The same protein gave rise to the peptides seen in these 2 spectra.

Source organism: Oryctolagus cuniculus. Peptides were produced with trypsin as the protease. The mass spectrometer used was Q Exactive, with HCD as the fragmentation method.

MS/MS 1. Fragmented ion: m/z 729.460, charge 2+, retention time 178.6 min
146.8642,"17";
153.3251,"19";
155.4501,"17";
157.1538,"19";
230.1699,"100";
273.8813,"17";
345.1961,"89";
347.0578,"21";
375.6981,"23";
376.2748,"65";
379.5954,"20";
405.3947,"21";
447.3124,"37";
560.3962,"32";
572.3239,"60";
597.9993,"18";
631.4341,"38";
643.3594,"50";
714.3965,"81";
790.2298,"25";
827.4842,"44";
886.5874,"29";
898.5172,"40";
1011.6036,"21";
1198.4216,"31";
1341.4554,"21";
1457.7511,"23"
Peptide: (tmt)-DVQAALAIAK(tmt) (prob. 0.99)
Fragment matches: tag ion (230.1699), b1 (345.1961), b5 (714.3965), y1 (376.2748), b3 (572.3239), b4 (643.3594), b6 (827.4842), b7 (898.5172), y4 (631.4341), y2 (447.3124), y3 (560.3962), y7 (886.5874), b8 (1011.6036)

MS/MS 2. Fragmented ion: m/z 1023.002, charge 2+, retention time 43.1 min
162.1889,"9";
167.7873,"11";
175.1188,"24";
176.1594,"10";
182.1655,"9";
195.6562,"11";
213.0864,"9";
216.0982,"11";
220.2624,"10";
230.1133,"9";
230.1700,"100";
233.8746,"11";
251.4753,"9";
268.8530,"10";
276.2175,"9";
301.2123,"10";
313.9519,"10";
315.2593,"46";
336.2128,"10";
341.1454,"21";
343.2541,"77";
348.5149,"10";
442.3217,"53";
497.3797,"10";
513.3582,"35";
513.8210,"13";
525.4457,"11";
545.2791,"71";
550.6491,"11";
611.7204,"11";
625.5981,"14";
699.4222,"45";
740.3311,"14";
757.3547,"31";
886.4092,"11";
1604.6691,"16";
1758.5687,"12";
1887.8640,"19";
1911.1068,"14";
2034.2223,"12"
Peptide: (tmt)-LVAGEMSQNEPDQGGQR (prob. 0.99)
Fragment matches: tag ion (230.1700), b1 (343.2541), y5 (545.2791), b2 (442.3217), a1 (315.2593), b5 (699.4222), b3 (513.3582), y7 (757.3547), y1 (175.1188), internal NEP (341.1454), y7-NH3 (740.3311), internal SQ (216.0982), internal PD (213.0864)

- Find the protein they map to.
  3-hydroxyacyl-CoA dehydrogenase type-2 (HSD17B10, G1TES6).

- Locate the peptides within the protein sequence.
  DVQAALAIAK (169-178), LVAGEMSQNEPDQGGQR (230-246).

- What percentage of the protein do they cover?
  Together they cover 27 out of 383 residues (7%).